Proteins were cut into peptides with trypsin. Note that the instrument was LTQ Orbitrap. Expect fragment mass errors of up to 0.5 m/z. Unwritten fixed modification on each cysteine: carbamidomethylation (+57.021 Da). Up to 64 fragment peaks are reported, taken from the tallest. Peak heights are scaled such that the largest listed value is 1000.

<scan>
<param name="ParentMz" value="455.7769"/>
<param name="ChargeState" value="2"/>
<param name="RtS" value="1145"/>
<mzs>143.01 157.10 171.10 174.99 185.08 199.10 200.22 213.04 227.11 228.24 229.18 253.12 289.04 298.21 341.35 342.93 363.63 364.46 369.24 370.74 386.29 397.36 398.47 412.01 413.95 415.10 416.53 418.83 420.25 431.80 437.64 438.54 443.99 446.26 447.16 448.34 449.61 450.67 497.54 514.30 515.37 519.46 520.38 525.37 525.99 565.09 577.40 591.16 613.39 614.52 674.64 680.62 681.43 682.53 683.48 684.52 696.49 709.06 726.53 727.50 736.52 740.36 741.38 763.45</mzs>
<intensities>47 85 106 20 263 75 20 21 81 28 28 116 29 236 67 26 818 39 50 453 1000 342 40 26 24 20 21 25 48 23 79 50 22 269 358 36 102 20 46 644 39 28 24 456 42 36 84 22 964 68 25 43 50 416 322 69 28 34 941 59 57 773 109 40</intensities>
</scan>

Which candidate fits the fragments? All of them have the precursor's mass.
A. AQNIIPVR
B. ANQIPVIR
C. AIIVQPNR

Answer: C, AIIVQPNR. A count of matched b and y ions gives 4 for A, 4 for B and 13 for C.

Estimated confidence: firm, 99%
Peak labels: y1-18 or a2 at 157.10, b2 at 185.08, b3 at 298.21, y6^2 at 363.63, y3 at 386.29, b4 at 397.36, b4 isotope at 398.47, prec-18^2 at 447.16, y4 at 514.30, y4 isotope at 515.37, b5 at 525.37, y5 at 613.39, y5 isotope at 614.52, y6 at 726.53, y6 isotope at 727.50, b7 at 736.52